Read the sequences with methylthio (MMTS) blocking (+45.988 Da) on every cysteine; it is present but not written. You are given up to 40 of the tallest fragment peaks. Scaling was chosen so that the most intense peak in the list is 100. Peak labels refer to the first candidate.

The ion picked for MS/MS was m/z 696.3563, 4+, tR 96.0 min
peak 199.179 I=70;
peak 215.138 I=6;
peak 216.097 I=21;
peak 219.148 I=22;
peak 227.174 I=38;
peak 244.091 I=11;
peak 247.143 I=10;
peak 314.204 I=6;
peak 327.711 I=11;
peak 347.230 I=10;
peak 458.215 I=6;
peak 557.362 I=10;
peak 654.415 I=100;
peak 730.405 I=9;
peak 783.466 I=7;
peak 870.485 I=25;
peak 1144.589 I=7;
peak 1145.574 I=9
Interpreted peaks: 199.18 is a2 | 216.10 is int. SQ | 227.17 is b2 | 314.20 is b3 | 327.71 is y6^2+ | 347.23 is y3 | 557.36 is y5 | 654.42 is y6 | 783.47 is y7 | 870.49 is y8
First choice: LLSQEIKDVNNDKDDGQSEPPLSIK (good)
PTMs: none; Molecular formula: C118H196N32O45; Theoretical neutral mass: 2781.4032 Da; Precursor mass error: -2.6 ppm; Matched intensity: 79%; Bonds covered: 7 of 24; Taxon: Saccharomyces cerevisiae; Precursor neutral mass: 2781.396 Da

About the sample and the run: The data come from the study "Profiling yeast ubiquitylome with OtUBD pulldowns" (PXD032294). organism=Saccharomyces cerevisiae. The sample: material: whole cell lysate, affinity pulldown eluate; medium: YPD; time: mid-exponential phase. Digest: trypsin. MS/MS acquired on Q Exactive.